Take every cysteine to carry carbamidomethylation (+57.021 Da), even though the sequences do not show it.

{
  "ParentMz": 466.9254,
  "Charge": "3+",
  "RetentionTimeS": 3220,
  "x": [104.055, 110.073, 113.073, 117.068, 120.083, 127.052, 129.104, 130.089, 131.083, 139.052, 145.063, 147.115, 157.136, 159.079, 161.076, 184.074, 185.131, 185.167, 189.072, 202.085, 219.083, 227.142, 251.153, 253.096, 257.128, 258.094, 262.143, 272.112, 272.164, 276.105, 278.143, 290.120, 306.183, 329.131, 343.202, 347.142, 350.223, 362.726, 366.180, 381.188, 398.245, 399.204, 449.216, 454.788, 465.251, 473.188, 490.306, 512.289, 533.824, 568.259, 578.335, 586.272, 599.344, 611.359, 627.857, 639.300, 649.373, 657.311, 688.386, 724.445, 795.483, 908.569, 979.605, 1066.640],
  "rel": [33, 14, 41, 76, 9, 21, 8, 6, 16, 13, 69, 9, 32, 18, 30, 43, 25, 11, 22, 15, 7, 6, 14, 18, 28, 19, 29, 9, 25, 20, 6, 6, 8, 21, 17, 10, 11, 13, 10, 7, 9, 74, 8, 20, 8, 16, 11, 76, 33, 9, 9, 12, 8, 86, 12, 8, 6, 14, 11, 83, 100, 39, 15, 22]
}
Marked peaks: {"147.115": "y(1)+ +K", "262.143": "y(2)+ +D", "399.204": "y(3)+ +H", "512.289": "y(4)+ +L", "611.359": "y(5)+ +V", "306.183": "y(5)++", "724.445": "y(6)+ +L", "362.726": "y(6)++", "795.483": "y(7)+ +A", "398.245": "y(7)++", "908.569": "y(8)+ +L", "454.788": "y(8)++", "979.605": "y(9)+ +A", "490.306": "y(9)++", "1066.640": "y(10)+ +S", "533.824": "y(10)++", "599.344": "y(11)++ +M", "627.857": "y(12)++ +G", "145.063": "b(2)+ +GS", "202.085": "b(3)+ +G", "129.104": "y(1)-H2O+", "130.089": "y(1)-NH3+", "127.052": "b(2)-H2O+", "184.074": "b(3)-H2O+", "473.188": "b(6)-H2O+", "586.272": "b(7)-H2O+", "657.311": "b(8)-H2O+", "117.068": "a(2)+", "131.083": "internal SA-CO", "157.136": "internal AL-CO", "159.079": "internal SA", "161.076": "internal GM-CO", "185.131": "internal AL", "189.072": "internal GM", "219.083": "internal MS", "251.153": "internal LH", "253.096": "internal HD", "258.094": "internal SGM-H2O", "272.112": "internal MSA-H2O", "272.164": "internal SAL", "276.105": "internal SGM", "290.120": "internal MSA", "343.202": "internal SALA", "347.142": "internal GMSA", "350.223": "internal VLH", "366.180": "internal LHD", "465.251": "internal VLHD", "104.055": "imm. M", "110.073": "imm. H"}
Peptide matches: {"GSGMSALALVLHDK": "secure, 99%"}
Calculated monoisotopic mass: 1397.7337 Da | Explained intensity: 87% | Bond coverage: 12 of 13 | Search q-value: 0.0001 | From protein: UDP-N-acetylmuramate--L-alanine ligase (murC, A0AAW9K8G0) | Location: 14-27

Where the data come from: Recorded for this sample: material: bacterial cells; medium: meat simulation medium; time: exponential growth phase. The peptides result from digestion with trypsin. Spectra were recorded on Q Exactive HF-X using HCD fragmentation.